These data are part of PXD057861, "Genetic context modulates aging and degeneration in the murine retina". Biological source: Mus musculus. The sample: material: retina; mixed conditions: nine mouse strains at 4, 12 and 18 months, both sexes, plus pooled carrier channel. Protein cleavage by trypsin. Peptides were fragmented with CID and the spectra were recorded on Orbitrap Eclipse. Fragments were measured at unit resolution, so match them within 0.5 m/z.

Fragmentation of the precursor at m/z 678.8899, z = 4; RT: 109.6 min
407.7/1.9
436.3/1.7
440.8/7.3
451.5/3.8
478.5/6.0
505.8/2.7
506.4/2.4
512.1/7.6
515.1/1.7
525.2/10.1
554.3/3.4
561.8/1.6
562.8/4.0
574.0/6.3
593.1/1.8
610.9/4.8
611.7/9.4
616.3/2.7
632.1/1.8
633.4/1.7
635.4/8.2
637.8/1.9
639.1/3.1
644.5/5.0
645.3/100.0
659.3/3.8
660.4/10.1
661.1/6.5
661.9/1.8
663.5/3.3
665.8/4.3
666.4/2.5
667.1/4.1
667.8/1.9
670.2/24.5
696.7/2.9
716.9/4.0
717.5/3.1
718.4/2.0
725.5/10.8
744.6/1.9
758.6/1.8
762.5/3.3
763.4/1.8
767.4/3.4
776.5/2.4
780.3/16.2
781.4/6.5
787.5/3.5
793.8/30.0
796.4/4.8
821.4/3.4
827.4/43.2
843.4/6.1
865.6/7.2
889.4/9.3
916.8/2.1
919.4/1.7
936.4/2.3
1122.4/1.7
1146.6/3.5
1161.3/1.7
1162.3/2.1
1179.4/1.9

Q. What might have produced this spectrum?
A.
* [TMTpro]-K[TMTpro]GDVVIVLTGWRPGSGFTNT: 0.99

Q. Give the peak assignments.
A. 645.3 [b12+++] | 660.4 [b7++] | 725.5 [b15+++] | 776.5 [b2-H2O] | 780.3 [y8] | 781.4 [y8 13C] | 793.8 [b17+++] | 827.4 [b18+++] | 889.4 [b11++] | 936.4 [y9]

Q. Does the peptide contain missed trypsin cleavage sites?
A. Missed sites: 1, after K1.

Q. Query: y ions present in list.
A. y8 and y9.

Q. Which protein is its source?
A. Pyruvate kinase PKM (Pkm, P52480), residues 505 to 524.

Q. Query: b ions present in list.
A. b7, b11, b12, b15, b17 and b18.